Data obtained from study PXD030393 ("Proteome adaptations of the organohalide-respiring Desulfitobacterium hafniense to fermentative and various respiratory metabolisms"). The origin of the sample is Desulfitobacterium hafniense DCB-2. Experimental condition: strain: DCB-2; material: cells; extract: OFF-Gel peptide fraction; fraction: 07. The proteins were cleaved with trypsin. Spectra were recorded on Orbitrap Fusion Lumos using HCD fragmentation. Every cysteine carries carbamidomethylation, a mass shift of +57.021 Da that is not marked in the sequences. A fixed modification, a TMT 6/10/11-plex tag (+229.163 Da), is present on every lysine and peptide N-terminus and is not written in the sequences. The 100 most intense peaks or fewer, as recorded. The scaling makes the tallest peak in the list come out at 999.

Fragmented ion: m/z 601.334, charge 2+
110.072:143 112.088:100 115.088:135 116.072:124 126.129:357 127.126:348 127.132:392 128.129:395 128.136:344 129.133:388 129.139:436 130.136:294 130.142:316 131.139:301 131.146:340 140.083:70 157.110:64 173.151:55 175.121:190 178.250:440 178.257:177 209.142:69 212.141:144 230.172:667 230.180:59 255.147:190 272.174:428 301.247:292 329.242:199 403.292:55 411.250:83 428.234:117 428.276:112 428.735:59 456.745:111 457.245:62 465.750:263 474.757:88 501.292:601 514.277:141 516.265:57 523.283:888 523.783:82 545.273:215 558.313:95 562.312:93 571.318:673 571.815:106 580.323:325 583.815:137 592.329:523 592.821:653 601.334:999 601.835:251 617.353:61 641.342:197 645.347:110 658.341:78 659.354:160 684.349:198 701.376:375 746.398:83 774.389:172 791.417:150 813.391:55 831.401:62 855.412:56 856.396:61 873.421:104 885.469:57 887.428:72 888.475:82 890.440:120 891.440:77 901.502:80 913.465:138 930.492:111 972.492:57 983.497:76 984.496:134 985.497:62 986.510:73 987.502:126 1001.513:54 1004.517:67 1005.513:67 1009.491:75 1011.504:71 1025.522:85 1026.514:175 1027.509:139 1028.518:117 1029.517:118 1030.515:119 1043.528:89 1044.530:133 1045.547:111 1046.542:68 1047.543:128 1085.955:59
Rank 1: VGDGSERPR
Match confidence: 0.99
Also possible: -
Modifications: only the fixed ones; Elemental formula: C46[13C]4H85N16[15N]O17; Share of listed intensity explained: 60%; Taxon: Desulfitobacterium hafniense; Precursor neutral mass: 1200.653 Da
Peak annotations: {"112.088": "R-NH3 immonium", "126.129": "tag reporter", "127.126": "tag reporter", "127.132": "tag reporter", "128.129": "tag reporter", "128.136": "tag reporter", "129.133": "tag reporter", "129.139": "tag reporter", "130.136": "tag reporter", "130.142": "tag reporter", "131.139": "tag reporter", "131.146": "tag reporter", "157.110": "y1-H2O", "175.121": "y1", "230.172": "tag ion", "255.147": "y2-NH3", "272.174": "y2", "301.247": "a1", "329.242": "b1", "411.250": "y3-NH3", "428.276": "y3", "456.745": "b7-H2O++", "457.245": "b7-H2O++ iso1", "465.750": "b7++", "501.292": "b3", "514.277": "b8++", "558.313": "b4", "592.329": "precursor-H2O++", "592.821": "precursor-NH3++", "601.334": "precursor++", "601.835": "precursor++ iso1", "617.353": "a5", "645.347": "b5", "684.349": "y6-NH3", "701.376": "y6", "746.398": "a6", "774.389": "b6", "855.412": "y8-H2O", "856.396": "y8-NH3", "873.421": "y8", "913.465": "b7-NH3", "930.492": "b7"}